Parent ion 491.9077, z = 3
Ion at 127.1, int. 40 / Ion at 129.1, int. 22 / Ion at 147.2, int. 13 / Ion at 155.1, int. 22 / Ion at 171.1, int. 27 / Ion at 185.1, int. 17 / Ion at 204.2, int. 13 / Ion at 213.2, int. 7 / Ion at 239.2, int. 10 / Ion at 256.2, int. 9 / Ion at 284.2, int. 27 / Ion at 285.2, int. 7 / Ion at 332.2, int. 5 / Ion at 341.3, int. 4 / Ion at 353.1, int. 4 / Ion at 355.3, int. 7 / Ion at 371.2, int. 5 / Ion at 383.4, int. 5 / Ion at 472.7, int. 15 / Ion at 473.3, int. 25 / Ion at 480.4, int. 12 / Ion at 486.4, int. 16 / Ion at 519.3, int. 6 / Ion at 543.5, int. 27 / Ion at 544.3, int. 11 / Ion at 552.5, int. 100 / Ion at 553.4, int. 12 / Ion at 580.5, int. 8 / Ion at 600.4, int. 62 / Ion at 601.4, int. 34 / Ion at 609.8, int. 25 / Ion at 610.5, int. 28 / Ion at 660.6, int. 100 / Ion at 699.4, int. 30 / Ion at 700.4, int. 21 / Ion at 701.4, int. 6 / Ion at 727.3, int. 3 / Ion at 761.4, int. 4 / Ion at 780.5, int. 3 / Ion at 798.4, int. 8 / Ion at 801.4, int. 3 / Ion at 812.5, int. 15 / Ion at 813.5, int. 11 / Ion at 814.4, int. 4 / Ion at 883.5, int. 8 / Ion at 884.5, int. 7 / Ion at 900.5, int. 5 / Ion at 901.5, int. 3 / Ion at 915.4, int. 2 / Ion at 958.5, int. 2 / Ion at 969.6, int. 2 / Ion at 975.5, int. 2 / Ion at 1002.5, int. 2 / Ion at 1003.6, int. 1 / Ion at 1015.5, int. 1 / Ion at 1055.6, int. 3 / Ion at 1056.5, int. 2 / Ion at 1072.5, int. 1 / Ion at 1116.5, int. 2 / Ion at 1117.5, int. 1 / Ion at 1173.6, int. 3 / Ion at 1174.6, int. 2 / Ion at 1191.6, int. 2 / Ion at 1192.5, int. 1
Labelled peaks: 147.2 -> y1 +K; 204.2 -> y2 +G; 519.3 -> y5 +NSN; 761.4 -> y7 +LE; 552.5 -> y9 2+ +WR; 609.8 -> y10 2+ +D; 660.6 -> y11 2+ +T; 473.3 -> y12 3+ +P; 155.1 -> b2 +GP; 256.2 -> b3 +T; 371.2 -> b4 +D; 129.1 -> y1-H2O; 900.5 -> y8-NH3; 543.5 -> y9-H2O 2+; 353.1 -> b4-H2O; 127.1 -> a2; 486.4 -> precursor-H2O 3+; 901.5 -> y8-NH3 13C
Best candidate: GPTDWRLENSNGK
Estimated confidence: 0.99
Modifications: none
Calculated monoisotopic mass: 1472.7008 Da
Mass error: +0.3 ppm
Matched intensity: 50%
Cleavages seen: 8 of 12
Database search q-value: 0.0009
Protein match: Putative RNA-binding protein Luc7-like 1 (Luc7l, Q9CYI4)
Species: Mus musculus
Neutral mass: 1472.701 Da

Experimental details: The material is from Mus musculus. Sample conditions: strain: TX1072 female embryonic stem cell line or derived clone; material: embryonic stem cell nuclear extract; extract: anti-FLAG immunoprecipitation, on-bead digest. Digestion: trypsin. Instrument: Orbitrap Fusion (fragmentation by HCD). Fragment tolerance: 0.5 m/z.